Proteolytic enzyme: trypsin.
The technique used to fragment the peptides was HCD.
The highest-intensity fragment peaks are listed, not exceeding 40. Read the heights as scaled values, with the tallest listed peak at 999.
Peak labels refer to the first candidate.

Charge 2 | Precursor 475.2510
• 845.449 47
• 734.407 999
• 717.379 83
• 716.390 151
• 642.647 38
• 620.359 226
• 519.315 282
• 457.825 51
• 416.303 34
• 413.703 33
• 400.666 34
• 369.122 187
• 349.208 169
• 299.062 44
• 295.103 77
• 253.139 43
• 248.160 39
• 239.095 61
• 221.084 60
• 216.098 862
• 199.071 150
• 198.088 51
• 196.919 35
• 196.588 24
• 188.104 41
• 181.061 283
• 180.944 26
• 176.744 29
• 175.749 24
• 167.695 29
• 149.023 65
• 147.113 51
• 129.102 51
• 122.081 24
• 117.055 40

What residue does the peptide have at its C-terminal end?
K = lysine.

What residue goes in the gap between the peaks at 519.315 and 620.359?
They sit 101.044 apart, and that matches threonine (T) (residue mass 101.048).

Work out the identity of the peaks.
734.407 [y7]; 216.098 [b2]; 519.315 [y5]; 620.359 [y6]; 349.208 [y3]; 716.390 [y7-H2O]; 199.071 [b2-NH3]; 717.379 [y7-NH3]; 147.113 [y1]; 198.088 [b2-H2O]; 129.102 [y1-H2O]; 188.104 [a2]; 248.160 [y2]

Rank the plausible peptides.
SQNTGLTTK, probability 99%

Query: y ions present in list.
y1, y2, y3, y5, y6 and y7.

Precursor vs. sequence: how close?
m/z calculated: 475.2511. Resulting error: -0.2 ppm.